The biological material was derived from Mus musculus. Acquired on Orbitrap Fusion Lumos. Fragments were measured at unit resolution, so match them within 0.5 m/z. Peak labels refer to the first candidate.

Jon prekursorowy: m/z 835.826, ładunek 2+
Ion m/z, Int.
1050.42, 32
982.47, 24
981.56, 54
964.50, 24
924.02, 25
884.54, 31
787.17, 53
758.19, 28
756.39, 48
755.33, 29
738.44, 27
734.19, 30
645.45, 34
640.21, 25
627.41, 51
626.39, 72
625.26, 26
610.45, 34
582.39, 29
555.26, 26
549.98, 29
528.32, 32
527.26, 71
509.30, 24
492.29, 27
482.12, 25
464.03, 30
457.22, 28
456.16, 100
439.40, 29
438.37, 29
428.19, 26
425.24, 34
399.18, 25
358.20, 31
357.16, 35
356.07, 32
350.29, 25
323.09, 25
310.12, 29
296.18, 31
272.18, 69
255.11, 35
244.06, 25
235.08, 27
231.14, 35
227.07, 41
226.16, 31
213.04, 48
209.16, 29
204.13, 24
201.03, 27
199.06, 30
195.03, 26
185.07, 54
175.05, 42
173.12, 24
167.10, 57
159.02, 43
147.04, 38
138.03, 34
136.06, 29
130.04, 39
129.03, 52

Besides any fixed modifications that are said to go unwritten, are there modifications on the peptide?
Yes. Modification entry: oxidation on M4 and phosphorylation on S5.

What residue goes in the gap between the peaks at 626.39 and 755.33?
A gap of 128.94 fits glutamate (E), residue mass 129.04.

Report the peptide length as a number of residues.
14 amino acid residues.

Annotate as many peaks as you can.
m/z 175.05: y1+
m/z 272.18: y2+
m/z 456.16: y4+
m/z 527.26: y5+
m/z 626.39: y6+
m/z 755.33: y7+
m/z 884.54: y8+
m/z 981.56: y9+
m/z 509.30: y5-H2O+
m/z 738.44: y7-NH3+
m/z 964.50: y9-NH3+
m/z 1050.42: y10-H3PO4+
m/z 244.06: b2-NH3+
m/z 457.22: y4+ isotope
m/z 528.32: y5+ isotope
m/z 982.47: y9+ isotope

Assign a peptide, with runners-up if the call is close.
EMDM(+15.99)S(+79.97)PEEVAPSPR
Match probability: 95%
Other candidates: EM(+15.99)DMS(+79.97)PEEVAPSPR 5%

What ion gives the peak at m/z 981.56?
The annotation at m/z 981.56 is y9+, which stands for the last 9 residues (PEEVAPSPR), charge 1+.